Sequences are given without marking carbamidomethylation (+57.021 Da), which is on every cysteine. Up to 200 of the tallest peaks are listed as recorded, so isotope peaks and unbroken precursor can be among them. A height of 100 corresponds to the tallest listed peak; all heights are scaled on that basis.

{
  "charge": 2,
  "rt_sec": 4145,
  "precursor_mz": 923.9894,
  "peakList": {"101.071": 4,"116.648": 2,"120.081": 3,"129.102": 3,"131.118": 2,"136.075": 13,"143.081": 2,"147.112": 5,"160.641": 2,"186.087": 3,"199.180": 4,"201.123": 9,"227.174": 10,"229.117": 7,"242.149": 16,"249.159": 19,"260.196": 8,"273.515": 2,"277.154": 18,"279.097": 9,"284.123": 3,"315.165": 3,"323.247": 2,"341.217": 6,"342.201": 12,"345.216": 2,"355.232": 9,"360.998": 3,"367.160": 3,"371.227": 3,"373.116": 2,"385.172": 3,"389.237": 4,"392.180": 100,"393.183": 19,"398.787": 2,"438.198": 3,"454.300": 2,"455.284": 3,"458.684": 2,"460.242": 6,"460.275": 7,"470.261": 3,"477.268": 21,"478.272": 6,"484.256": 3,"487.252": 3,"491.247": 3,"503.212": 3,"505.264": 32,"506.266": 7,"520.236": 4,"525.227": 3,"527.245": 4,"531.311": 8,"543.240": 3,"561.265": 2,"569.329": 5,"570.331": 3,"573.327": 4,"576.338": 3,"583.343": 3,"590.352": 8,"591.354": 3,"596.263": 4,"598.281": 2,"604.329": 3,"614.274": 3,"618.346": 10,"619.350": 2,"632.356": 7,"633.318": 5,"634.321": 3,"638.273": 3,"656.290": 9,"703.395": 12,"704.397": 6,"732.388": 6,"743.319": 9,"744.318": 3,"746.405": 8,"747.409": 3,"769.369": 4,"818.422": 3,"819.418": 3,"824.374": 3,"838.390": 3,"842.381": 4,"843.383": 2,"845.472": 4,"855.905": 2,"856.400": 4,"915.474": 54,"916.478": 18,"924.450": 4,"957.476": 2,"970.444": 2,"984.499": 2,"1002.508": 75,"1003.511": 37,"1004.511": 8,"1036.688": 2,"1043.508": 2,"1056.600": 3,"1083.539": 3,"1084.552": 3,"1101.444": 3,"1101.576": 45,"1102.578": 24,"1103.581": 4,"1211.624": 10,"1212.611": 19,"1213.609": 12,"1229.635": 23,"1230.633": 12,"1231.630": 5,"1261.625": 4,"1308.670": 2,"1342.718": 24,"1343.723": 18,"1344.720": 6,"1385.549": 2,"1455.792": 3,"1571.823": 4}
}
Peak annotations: 147.112 -> y1+ +K | 260.196 -> y2+ +I | 389.237 -> y3+ +E | 460.275 -> y4+ +A | 531.311 -> y5+ +A | 632.356 -> y6+ +T | 703.395 -> y7+ +A | 818.422 -> y8+ +D | 915.474 -> y9+ +P | 1002.508 -> y10+ +S | 1101.576 -> y11+ +V | 1229.635 -> y12+ +Q | 1342.718 -> y13+ +L | 1455.792 -> y14+ +I | 277.154 -> b2+ +LY | 392.180 -> b3+ +D | 505.264 -> b4+ +I | 618.346 -> b5+ +L | 746.405 -> b6+ +Q | 845.472 -> b7+ +V | 129.102 -> y1-H2O+ | 371.227 -> y3-H2O+ | 984.499 -> y10-H2O+ | 1084.552 -> y11-NH3+ | 1211.624 -> y12-H2O+ | 1212.611 -> y12-NH3+ | 487.252 -> b4-H2O+ | 249.159 -> a2+ | 477.268 -> a4+ | 590.352 -> a5+ | 143.081 -> internal AA | 199.180 -> internal IL-CO | 201.123 -> internal DI-CO | 227.174 -> internal IL | 229.117 -> internal DI | 242.149 -> internal LQ | 279.097 -> internal YD | 284.123 -> internal PDA | 315.165 -> internal QVS | 341.217 -> internal LQV | 342.201 -> internal DIL | 355.232 -> internal ILQ | 385.172 -> internal PDAT | 454.300 -> internal ILQV | 470.261 -> internal DILQ | 527.245 -> internal PDATAA | 101.071 -> Q immonium | 136.075 -> Y immonium | 393.183 -> b3+ isotope | 478.272 -> a4+ isotope | 506.266 -> b4+ isotope | 591.354 -> a5+ isotope | 619.350 -> b5+ isotope | 704.397 -> y7+ isotope | 747.409 -> b6+ isotope | 916.478 -> y9+ isotope | 1003.511 -> y10+ isotope | 1004.511 -> y10+ 2nd isotope | 1102.578 -> y11+ isotope | 1103.581 -> y11+ 2nd isotope | 1213.609 -> y12-NH3+ isotope | 1230.633 -> y12+ isotope | 1231.630 -> y12+ 2nd isotope | 1343.723 -> y13+ isotope | 1344.720 -> y13+ 2nd isotope
Rank 1: LYDILQVSPDATAAEIK (confidence 99%)
Mods: none
Formula: C83H135N19O28
Theoretical neutral mass: 1845.9724 Da
Intensity explained: 82%
Backbone bonds with an ion: 15 of 16
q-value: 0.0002

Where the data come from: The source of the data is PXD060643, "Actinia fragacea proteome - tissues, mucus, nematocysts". Source species: Actinia fragacea. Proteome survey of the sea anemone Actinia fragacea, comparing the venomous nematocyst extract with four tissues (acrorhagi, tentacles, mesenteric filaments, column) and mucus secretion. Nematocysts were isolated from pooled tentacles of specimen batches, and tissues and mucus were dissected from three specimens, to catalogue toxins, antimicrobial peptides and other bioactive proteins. Recorded for this sample: material: nematocysts; extract: SDT buffer protein extract, trypsin digest. For digestion, trypsin was used. The data come from Q Exactive HF.